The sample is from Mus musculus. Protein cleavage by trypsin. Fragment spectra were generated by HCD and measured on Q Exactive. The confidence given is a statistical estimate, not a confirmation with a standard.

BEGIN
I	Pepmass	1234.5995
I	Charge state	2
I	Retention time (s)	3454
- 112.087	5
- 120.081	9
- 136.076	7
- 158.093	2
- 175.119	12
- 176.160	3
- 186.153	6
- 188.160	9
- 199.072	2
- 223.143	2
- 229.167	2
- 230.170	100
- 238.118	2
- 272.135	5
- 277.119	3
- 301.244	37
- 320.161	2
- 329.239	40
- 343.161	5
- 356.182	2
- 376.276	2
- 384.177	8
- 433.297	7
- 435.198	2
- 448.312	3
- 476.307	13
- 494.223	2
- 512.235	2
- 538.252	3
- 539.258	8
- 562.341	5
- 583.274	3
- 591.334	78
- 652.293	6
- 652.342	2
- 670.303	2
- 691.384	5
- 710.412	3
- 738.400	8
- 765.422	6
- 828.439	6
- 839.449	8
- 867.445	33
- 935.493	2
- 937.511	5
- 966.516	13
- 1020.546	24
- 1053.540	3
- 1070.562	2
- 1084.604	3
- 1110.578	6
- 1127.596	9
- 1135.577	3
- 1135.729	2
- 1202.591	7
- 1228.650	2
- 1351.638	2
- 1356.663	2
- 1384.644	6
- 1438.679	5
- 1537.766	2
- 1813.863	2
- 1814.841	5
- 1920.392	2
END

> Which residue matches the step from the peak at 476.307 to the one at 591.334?
A residue mass of 115.027, that of aspartate (D), matches the observed gap of 115.027.

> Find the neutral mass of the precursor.
2467.184 Da, where the mass equals 2 times (m/z − 1.00728).

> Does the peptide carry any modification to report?
Yes. Mods: a TMT 6/10/11-plex tag on the N-terminus and oxidation on M11.

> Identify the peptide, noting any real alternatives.
#1 (+229.16)-VFDFEVSSEDM(+15.99)ATLLSYNR: confident, 99%

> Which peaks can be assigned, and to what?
[(112.087, "imm. R-NH3"), (120.081, "imm. F"), (136.076, "imm. Y"), (158.093, "y(1)-NH3"), (175.119, "y(1)"), (230.170, "tag ion"), (272.135, "y(2)-NH3"), (277.119, "internal-FE"), (301.244, "a(1)"), (329.239, "b(1)"), (435.198, "y(3)-NH3"), (448.312, "a(2)"), (476.307, "b(2)"), (539.258, "y(4)"), (591.334, "b(3)"), (652.342, "y(5)"), (710.412, "a(4)"), (738.400, "b(4)"), (765.422, "y(6)"), (839.449, "a(5)"), (867.445, "b(5)"), (937.511, "y(8)"), (966.516, "b(6)"), (1020.546, "y(9)-CH4SO"), (1053.540, "b(7)"), (1135.577, "y(10)-CH4SO"), (1202.591, "p-CH4SO^2+"), (1384.644, "b(10)"), (1438.679, "y(13)-CH4SO"), (1813.863, "y(16)-CH4SO")]

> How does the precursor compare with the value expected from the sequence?
The calculated value is m/z 1234.5963, and the resulting error is +2.6 ppm.

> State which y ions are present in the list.
y1, y4, y5, y6 and y8.